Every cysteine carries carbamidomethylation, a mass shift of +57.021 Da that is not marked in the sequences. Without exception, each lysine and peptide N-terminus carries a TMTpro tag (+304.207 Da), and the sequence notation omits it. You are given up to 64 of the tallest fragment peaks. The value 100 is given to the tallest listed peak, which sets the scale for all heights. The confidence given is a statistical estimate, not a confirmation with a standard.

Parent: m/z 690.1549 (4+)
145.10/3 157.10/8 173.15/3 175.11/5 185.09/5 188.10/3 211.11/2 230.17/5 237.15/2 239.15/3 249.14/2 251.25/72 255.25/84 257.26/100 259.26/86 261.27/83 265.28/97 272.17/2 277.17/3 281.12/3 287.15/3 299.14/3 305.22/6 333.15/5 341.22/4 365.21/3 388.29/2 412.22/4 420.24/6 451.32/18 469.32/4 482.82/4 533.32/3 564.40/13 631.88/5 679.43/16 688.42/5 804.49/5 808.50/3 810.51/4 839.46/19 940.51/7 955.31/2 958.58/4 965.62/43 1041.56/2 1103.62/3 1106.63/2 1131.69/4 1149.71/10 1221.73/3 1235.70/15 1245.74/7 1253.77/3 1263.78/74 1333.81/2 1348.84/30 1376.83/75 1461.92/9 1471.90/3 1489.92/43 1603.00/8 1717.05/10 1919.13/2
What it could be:
* DLKPSNLLLNTTCDLK (0.80)
* DLKPSNLLINTTCDLK (0.15)
Labelled peaks under the best match: NLL internal (341.22), b1 (420.24), y1 (451.32), b2 (533.32), y2 (564.40), y3 (679.43), y4 (839.46), y5 (940.51), b3 (965.62), y6 (1041.56), b5-H2O (1131.69), b5 (1149.71), b6-H2O (1245.74), a7 (1348.84), b7 (1376.83), a8 (1461.92), b8-H2O (1471.90), b8 (1489.92), b9 (1603.00), b10 (1717.05), b12 (1919.13)

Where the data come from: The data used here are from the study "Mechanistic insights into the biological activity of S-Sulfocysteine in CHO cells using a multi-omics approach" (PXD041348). Sample source (organism): Cricetulus griseus. Conditions of this sample: run type: fraction series; strain: CHO-K1 GS; material: cells; extract: tryptic peptides, high pH reversed-phase fraction; fraction: fraction 4. enzyme=trypsin. Spectra were acquired on timsTOF Pro.